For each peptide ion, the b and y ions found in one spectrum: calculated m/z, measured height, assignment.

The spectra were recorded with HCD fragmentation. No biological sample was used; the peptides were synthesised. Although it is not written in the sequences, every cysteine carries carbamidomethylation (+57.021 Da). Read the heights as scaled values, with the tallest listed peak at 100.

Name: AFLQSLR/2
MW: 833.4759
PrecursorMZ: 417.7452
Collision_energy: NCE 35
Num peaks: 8
175.1190 20 y1
219.1128 28 b2
288.2030 4 y2
332.1969 1 b3
375.2350 31 y3
503.2936 67 y4
616.3777 100 y5
763.4461 8 y6

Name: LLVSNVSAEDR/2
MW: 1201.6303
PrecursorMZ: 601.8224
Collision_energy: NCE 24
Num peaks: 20
175.1190 4 y1
227.1754 100 b2
290.1459 6 y2
326.2438 19 b3
395.6881 2 y7 2+
413.2758 6 b4
419.1885 5 y3
439.2041 2 y8 2+
488.7383 24 y9 2+
490.2256 11 y4
527.3188 6 b5
545.2804 7 y10 2+
577.2576 65 y5
626.3872 10 b6
676.3260 19 y6
713.4192 1 b7
790.3690 21 y7
877.4010 79 y8
976.4694 75 y9
1089.5535 4 y10

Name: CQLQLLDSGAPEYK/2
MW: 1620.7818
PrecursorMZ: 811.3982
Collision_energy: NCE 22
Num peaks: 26
147.1128 6 y1
289.0965 74 b2
310.1761 17 y2
402.1806 54 b3
439.2187 2 y3
530.2391 40 b4
536.2715 100 y4
607.3086 9 y5
610.8115 2 y11 2+
643.3232 36 b5
664.3301 19 y6
667.3535 4 y12 2+
731.3828 4 y13 2+
751.3621 32 y7
756.4073 28 b6
866.3890 71 y8
871.4342 13 b7
958.4662 8 b8
979.4731 74 y9
1015.4877 4 b9
1086.5248 41 b10
1092.5571 66 y10
1220.6157 48 y11
1312.6201 5 b12
1333.6998 59 y12
1475.6835 4 b13

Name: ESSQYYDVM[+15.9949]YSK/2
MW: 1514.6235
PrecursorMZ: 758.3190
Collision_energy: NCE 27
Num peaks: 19
147.1128 9 y1
217.0819 17 b2
234.1448 24 y2
304.1139 3 b3
397.2082 32 y3
432.1725 14 b4
461.2048 4 y7 2+
542.7365 3 y8 2+
544.2436 38 y4
595.2358 12 b5
606.7657 4 y9 2+
643.3120 30 y5
650.2817 5 y10 2+
758.3389 74 y6
873.3261 1 b7
921.4022 100 y7
1084.4656 75 y8
1212.5242 7 y9
1299.5562 9 y10

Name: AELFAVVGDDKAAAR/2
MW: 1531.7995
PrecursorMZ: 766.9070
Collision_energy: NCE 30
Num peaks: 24
201.0870 47 b2
246.1561 2 y2
314.1711 56 b3
317.1932 4 y3
388.2303 5 y4
402.2039 2 y8 2+
451.7382 8 y9 2+
461.2395 20 b4
501.2724 16 y10 2+
516.3253 21 y5
532.2766 33 b5
536.7909 20 y11 2+
610.3251 36 y12 2+
631.3522 39 y6
666.8671 23 y13 2+
730.4134 5 b7
731.3884 8 y14 2+
746.3792 11 y7
803.4006 100 y8
902.4618 98 b9
1001.5374 54 y10
1072.5746 51 y11
1219.6429 22 y12
1332.7271 4 y13